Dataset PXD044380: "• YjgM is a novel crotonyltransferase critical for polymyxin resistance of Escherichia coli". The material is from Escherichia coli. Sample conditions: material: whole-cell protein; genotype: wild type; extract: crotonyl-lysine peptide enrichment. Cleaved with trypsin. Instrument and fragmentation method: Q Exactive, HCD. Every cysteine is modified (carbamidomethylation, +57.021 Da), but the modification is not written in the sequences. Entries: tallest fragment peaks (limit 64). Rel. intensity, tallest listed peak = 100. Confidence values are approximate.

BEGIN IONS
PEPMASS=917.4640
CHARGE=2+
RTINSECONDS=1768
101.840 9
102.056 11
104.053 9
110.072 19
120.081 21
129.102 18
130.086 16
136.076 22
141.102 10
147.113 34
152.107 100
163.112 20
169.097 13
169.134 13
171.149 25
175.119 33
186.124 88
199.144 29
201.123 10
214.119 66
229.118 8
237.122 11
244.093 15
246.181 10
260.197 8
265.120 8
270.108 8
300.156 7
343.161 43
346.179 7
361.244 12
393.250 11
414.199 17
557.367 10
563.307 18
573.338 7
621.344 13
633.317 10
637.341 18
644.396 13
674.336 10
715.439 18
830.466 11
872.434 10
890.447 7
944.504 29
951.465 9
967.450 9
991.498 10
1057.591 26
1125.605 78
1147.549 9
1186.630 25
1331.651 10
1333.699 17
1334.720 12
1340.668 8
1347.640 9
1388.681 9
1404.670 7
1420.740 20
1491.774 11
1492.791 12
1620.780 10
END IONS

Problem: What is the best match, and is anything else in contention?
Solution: NVEASFELNDASK(cr)TIK
Confidence: secure

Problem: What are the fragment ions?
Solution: 147.113 [y(1)], 260.197 [y(2)], 361.244 [y(3)], 557.367 [y(4)], 644.396 [y(5)], 715.439 [y(6)], 830.466 [y(7)], 944.504 [y(8)], 1057.591 [y(9)], 1186.630 [y(10)], 1333.699 [y(11)], 1420.740 [y(12)], 1491.774 [y(13)], 214.119 [b(2)], 343.161 [b(3)], 414.199 [b(4)], 129.102 [y(1)-H2O], 130.086 [y(1)-NH3], 186.124 [a(2)], 201.123 [int(VE-CO)], 229.118 [int(VE)], 300.156 [int(VEA)], 102.056 [E immonium], 120.081 [F immonium]

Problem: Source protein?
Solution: Nucleotide-binding protein YajQ (yajQ, P0A8E9), residues 34 to 49.

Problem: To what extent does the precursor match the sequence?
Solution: The expected m/z is 917.4651, making the error -1.2 ppm.

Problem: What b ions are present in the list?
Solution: b2, b3 and b4.